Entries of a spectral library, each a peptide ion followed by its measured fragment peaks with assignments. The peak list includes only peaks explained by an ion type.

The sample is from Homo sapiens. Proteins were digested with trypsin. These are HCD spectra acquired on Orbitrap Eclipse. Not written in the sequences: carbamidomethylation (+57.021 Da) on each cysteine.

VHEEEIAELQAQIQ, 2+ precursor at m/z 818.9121
130.05; 24 (y1-NH3),
147.08; 65 (y1),
200.10; 18 (int. QA),
237.13; 16 (b2),
242.15; 18 (y2-H2O),
260.16; 52 (y2),
313.19; 10 (int. LQA),
366.18; 13 (b3),
370.21; 8 (y3-H2O),
469.22; 16 (b8++),
495.21; 12 (b4),
525.76; 15 (b9++),
624.26; 30 (b5),
737.35; 45 (b6),
808.38; 42 (b7),
937.42; 100 (b8),
1050.51; 31 (b9),
1178.57; 21 (b10),
1249.60; 18 (b11),
1250.60; 19 (b11 iso1),
1377.66; 13 (b12)
Confidence in the match: very strong, 99%

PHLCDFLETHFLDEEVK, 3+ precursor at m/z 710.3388
120.08; 13 (imm F),
129.10; 25 (y1-H2O),
130.09; 19 (y1-NH3),
147.11; 40 (y1),
207.12; 21 (a2),
223.16; 10 (int. HL-CO),
235.12; 100 (b2),
246.18; 32 (y2),
251.15; 12 (int. HL),
276.06; 8 (int. CD),
348.20; 11 (b3),
374.12; 5 (int. DEE),
389.15; 8 (int. LCD),
423.13; 9 (int. CDF),
504.27; 14 (y4),
508.23; 7 (b4),
508.75; 19 (y8++),
526.21; 5 (int. HLCD),
559.28; 14 (y9++),
616.78; 6 (b10-H2O++),
619.29; 7 (y5),
623.26; 15 (b5),
625.79; 9 (b10++),
677.99; 20 (y16+++),
699.32; 7 (b11++),
732.38; 27 (y6),
753.88; 5 (y12++),
754.38; 6 (y12++ iso1),
770.33; 16 (b6),
813.38; 13 (b13++),
877.89; 11 (b14++),
879.44; 43 (y7),
883.42; 12 (b7),
891.41; 10 (y14++),
942.42; 12 (b15++),
947.95; 20 (y15++),
1007.47; 5 (y16-H2O++),
1012.46; 14 (b8),
1016.49; 24 (y8),
1095.49; 11 (b9-H2O),
1113.51; 10 (b9),
1114.51; 11 (b9 iso1),
1117.56; 15 (y9),
1246.60; 8 (y10),
1359.69; 9 (y11)
Confidence in the match: very strong, 99%

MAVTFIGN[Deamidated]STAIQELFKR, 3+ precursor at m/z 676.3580
120.08; 100 (imm F),
173.13; 15 (int. VT-CO),
175.09; 43 (a2),
175.12; 24 (y1),
201.12; 21 (int. VT),
203.08; 68 (b2),
221.13; 32 (int. TF-CO),
249.12; 25 (int. TF),
302.15; 20 (b3),
385.19; 11 (b4-H2O),
450.28; 10 (y3),
553.32; 11 (y9++),
563.37; 20 (y4),
596.83; 45 (y10++),
654.35; 12 (y11++),
682.86; 79 (y12++),
692.41; 26 (y5),
739.41; 33 (y13++),
812.94; 18 (y14++),
820.47; 52 (y6),
933.55; 41 (y7),
1004.58; 19 (y8),
1192.66; 16 (y10),
1364.72; 72 (y12)
Confidence in the match: very strong, 99%

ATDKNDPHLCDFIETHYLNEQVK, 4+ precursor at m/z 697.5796
120.08; 4 (imm F),
129.10; 27 (y1-H2O),
130.09; 12 (y1-NH3),
136.08; 4 (imm Y),
145.10; 8 (a2),
147.11; 18 (y1),
173.09; 5 (b2),
207.12; 7 (int. PH-CO),
235.12; 38 (int. PH),
244.13; 8 (int. DK),
246.18; 9 (y2),
251.15; 4 (int. HL),
348.20; 4 (int. PHL),
358.17; 7 (int. DKN),
423.13; 4 (int. CDF),
440.20; 5 (b8++),
473.20; 13 (int. DKND),
512.25; 4 (b5-H2O),
515.77; 11 (y8++),
530.26; 4 (b5),
566.30; 10 (y9++),
617.32; 10 (y5),
623.26; 8 (int. PHLCD),
627.27; 15 (b6-H2O),
628.26; 12 (b6-NH3),
634.27; 4 (b11++),
645.28; 100 (b6),
682.66; 15 (y16+++),
707.81; 10 (b12++),
715.01; 40 (y17+++),
730.41; 21 (y6),
742.33; 4 (b7),
760.89; 4 (y12++),
761.39; 4 (y12++ iso1),
764.35; 5 (b13++),
770.33; 8 (int. PHLCDF),
818.40; 4 (y13++),
879.39; 6 (b8),
893.47; 33 (y7),
898.42; 12 (y14++),
954.96; 17 (y15++),
1023.49; 4 (y16++),
1030.53; 11 (y8),
1131.58; 8 (y9),
1260.62; 8 (y10)
Confidence in the match: very strong, 99%